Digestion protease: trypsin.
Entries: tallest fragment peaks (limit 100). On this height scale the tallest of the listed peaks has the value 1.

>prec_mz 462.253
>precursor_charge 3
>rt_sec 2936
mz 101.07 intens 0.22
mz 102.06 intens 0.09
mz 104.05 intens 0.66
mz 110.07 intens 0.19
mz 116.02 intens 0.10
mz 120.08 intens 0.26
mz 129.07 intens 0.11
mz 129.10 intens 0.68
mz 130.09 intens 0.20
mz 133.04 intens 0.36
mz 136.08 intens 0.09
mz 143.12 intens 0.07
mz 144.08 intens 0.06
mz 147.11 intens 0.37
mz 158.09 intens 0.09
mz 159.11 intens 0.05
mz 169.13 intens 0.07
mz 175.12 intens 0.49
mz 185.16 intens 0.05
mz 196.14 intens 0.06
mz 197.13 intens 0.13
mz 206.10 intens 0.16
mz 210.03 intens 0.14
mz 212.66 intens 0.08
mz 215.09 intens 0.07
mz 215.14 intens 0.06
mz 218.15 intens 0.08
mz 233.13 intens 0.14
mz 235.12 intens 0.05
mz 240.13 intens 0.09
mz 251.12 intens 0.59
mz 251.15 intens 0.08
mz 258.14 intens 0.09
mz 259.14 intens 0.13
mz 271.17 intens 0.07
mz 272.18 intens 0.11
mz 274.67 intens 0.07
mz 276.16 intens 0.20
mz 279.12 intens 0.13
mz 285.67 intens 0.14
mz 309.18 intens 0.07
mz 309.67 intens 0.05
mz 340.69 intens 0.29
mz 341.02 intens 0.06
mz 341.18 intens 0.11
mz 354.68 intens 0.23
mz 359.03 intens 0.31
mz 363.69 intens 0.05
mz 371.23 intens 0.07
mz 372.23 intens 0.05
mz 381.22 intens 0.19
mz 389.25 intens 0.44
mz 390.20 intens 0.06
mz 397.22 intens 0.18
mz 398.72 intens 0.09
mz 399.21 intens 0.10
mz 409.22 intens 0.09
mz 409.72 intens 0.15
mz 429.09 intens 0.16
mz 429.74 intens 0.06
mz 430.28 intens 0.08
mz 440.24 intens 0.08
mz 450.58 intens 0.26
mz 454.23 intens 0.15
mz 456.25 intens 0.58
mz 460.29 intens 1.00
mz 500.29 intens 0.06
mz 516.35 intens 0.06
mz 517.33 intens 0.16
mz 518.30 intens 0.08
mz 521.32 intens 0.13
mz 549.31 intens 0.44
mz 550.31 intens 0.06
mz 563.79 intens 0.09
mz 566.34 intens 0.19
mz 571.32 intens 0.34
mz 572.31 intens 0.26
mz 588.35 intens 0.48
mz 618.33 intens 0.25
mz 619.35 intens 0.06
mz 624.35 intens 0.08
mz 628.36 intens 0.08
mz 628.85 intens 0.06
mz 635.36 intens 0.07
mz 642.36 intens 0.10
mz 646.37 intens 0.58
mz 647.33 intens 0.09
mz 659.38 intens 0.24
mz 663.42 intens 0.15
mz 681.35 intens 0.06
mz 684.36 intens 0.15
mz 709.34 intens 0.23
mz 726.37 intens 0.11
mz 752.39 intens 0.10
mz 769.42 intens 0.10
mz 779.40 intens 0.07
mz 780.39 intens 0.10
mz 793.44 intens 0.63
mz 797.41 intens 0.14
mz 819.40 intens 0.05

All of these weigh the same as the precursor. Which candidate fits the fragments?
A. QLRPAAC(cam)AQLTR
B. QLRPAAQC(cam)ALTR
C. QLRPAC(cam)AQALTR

Option: C; peptide: QLRPAC(cam)AQALTR. Matches among the b and y ions: 10 for A, 8 for B and 14 for C.

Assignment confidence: high, 99%
Identified fragments:
- 101.07: a(1)
- 133.04: C(cam) immonium
- 158.09: y(1)-NH3
- 175.12: y(1)
- 197.13: int(LT-H2O)
- 215.14: int(LT)
- 259.14: y(2)-NH3
- 274.67: b(5)-H2O²⁺
- 276.16: y(2)
- 285.67: y(5)-H2O²⁺
- 354.68: b(6)-H2O²⁺
- 363.69: b(6)²⁺
- 372.23: y(3)-NH3
- 381.22: b(3)-NH3
- 389.25: y(3)
- 390.20: b(7)-H2O²⁺
- 399.21: b(7)²⁺
- 454.23: b(8)-H2O²⁺
- 456.25: p-H2O³⁺
- 460.29: y(4)
- 549.31: b(5)-NH3
- 563.79: y(10)-NH3²⁺
- 566.34: b(5)
- 571.32: y(5)-NH3
- 572.31: y(10)²⁺
- 588.35: y(5)
- 628.85: y(11)²⁺
- 642.36: y(6)-NH3
- 659.38: y(6)
- 709.34: b(6)-NH3
- 726.37: b(6)
- 769.42: a(7)
- 779.40: b(7)-H2O
- 780.39: b(7)-NH3
- 797.41: b(7)
- 819.40: y(7)